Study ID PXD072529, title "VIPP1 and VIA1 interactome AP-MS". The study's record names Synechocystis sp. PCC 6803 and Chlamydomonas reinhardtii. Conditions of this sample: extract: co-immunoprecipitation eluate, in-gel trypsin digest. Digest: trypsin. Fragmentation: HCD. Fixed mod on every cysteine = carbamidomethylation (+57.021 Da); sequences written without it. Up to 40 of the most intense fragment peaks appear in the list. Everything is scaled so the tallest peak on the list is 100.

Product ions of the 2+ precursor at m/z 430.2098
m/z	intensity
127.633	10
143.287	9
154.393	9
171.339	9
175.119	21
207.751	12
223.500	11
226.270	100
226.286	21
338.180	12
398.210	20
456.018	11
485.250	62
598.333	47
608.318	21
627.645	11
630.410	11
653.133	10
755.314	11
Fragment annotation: 175.119 y1 +R; 338.180 y2 +Y; 485.250 y3 +F; 598.333 y4 +I; 398.210 p-CH4SO^2
Best match: GGM[+15.9949]IFYR
ID confidence: near certain
Other possibilities: nothing close
Mods: oxidation on M3 | Monoisotopic mass: 858.4058 Da | Precursor mass error: -0.9 ppm | Explained intensity: 39% | Bonds covered: 4 of 6 | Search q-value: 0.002 | Protein match: Serine hydroxymethyltransferase (CHLRE_09g411900v5, A8J4R9) | Measured neutral mass: 858.405 Da | Order not fixed by the main ion series: G1-M3